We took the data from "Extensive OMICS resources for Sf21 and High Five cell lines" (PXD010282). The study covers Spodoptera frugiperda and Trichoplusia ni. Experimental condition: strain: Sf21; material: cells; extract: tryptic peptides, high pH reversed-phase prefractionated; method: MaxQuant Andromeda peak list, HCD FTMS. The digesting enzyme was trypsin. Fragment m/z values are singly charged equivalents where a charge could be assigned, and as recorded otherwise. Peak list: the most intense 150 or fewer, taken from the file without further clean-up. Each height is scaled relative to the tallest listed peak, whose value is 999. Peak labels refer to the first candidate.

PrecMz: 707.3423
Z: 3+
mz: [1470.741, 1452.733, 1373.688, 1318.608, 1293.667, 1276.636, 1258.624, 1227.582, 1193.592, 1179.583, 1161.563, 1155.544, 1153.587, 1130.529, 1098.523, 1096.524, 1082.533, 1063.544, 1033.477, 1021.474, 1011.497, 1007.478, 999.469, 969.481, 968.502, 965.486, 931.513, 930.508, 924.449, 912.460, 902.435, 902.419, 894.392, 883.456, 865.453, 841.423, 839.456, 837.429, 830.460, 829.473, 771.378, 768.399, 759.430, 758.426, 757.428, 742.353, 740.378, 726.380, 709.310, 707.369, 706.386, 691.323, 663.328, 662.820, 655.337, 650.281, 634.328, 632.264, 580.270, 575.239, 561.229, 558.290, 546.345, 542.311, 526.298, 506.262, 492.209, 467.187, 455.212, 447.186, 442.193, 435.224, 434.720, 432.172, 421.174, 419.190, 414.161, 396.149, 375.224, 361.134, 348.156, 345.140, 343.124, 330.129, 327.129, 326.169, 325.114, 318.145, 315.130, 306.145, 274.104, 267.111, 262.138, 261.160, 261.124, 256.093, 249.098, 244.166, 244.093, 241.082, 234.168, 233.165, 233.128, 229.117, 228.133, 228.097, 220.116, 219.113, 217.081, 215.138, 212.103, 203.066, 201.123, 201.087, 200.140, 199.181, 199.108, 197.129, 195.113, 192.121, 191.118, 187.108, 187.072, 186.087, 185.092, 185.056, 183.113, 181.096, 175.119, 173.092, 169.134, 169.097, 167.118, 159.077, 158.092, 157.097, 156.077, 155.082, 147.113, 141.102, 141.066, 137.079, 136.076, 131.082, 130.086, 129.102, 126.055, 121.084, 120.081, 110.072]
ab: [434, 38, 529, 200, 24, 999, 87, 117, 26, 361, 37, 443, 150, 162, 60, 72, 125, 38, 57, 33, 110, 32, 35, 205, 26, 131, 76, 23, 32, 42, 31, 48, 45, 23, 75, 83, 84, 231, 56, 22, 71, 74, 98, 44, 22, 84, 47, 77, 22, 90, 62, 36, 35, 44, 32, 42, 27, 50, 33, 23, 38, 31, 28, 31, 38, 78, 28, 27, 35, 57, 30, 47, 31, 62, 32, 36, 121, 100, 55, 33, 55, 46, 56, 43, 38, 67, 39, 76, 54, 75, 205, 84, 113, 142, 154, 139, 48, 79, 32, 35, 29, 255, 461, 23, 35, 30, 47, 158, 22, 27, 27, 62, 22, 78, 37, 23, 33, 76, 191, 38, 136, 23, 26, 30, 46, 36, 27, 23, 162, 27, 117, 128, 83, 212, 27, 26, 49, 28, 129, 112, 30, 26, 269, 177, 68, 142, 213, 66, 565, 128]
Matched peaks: 1276.636 (y12); 120.081 (Imm-F); 1373.688 (y13); 1470.741 (y14); 1179.583 (y11); 837.429 (y7); 159.077 (b2); 274.104 (b3); 195.113 (int PP); 131.082 (a2); 219.113 (int AF); 129.102 (y1-18); 256.093 (b3-18); 191.118 (int AF-28); 147.113 (y1); 169.097 (int AP); 110.072 (Imm-H); 1082.533 (y10); 414.161 (b5-18); 262.138 (y2); 141.102 (int AP-28); 1011.497 (y9); 1258.624 (y12-18); 167.118 (int PP-28); 506.262 (y4); 306.145 (int SAF); 130.086 (y1-17); 121.084 (Imm-F+i); 203.066 (int DS); 432.172 (b5); 343.124 (b4-18); 375.224 (y3); 632.264 (b7-18); 220.116 (int AF+i); 740.378 (y6); 185.092 (int SP); 345.140 (int ADSA); 650.281 (b7); 561.229 (b6-18); 192.121 (int AF-28+i); 1452.733 (y14-18); 1161.563 (y11-18); 185.056 (int DS-18); 691.323 (int PPHMLD); 361.134 (b4); 421.174 (int DSAF); 141.066 (b2-18); 157.097 (int SP-28); 187.072 (int AD); 229.117 (int LD); 201.123 (int LD-28)
Peptide call: SADSAFAPPPPASSPPHMLDK
Assignment confidence: almost certain, 99%
Formula: C94H142N24O30S | Theoretical neutral mass: 2119.0044 Da | Intensity explained: 50% | Backbone bonds with an ion: 16 of 20 | Measured neutral mass: 2119.005 Da